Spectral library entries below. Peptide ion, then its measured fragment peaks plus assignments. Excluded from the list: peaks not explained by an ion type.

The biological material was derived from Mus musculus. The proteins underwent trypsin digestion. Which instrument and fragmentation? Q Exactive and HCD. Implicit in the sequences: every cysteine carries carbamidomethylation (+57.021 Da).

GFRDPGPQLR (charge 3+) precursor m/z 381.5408
112.087	7	R-NH3 immonium
120.081	55	F immonium
127.087	4	internal PG-CO
155.082	9	internal PG
158.092	15	y1-NH3+
175.119	38	y1+
177.102	9	a2+
226.118	7	internal PQ
238.616	21	b4++
248.646	17	y4-NH3++
257.161	51	y4++
287.143	6	b5++
288.203	25	y2+
315.654	7	b6++
334.198	5	y6++
361.195	6	b3+
364.178	7	b7++
399.235	18	y3-NH3+
416.261	41	y3+
461.253	6	y8-NH3++
469.764	5	y8++
476.223	46	b4+
496.287	5	y4-NH3+
513.315	100	y4+
570.335	20	y5+
602.302	6	a6+
630.297	49	b6+
Estimated probability: 0.99

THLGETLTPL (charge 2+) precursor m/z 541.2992
102.055	3	E immonium
110.072	15	H immonium
229.155	100	y2+
239.114	12	b2+
330.203	4	y3+
352.198	6	b3+
538.263	4	b5+
639.307	3	b6+
734.382	5	b7-H2O+
752.387	5	b7+
835.431	12	b8-H2O+
853.442	4	b8+
Estimated probability: 0.99

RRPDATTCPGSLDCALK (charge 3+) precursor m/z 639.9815
129.102	40	y1-H2O+
130.087	46	y1-NH3+
147.113	63	y1+
260.198	34	y2+
263.148	100	b4++
479.727	31	b8++
480.742	9	y9++
491.265	30	y4+
591.277	13	b11-H2O++
600.284	14	b11++
714.342	68	b13++
794.356	33	b14++
829.870	45	b15++
830.377	51	b15++ isotope
863.422	9	y8+
872.421	15	y16-H2O++
872.922	18	y16-H2O++ isotope
886.409	33	b16++
960.475	35	y9+
Estimated probability: 0.99

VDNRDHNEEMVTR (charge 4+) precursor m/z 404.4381
102.055	16	E immonium
104.053	48	M immonium
110.072	7	H immonium
175.119	35	y1+
187.108	4	a2+
259.139	9	y2-NH3+
276.166	100	y2+
375.235	77	y3+
426.190	35	b7++
490.713	36	b8++
506.278	20	y4+
546.228	6	b9-H2O++
546.727	9	b9-NH3++
555.235	69	b9++
635.316	5	y5+
737.327	8	b6+
Estimated probability: 0.99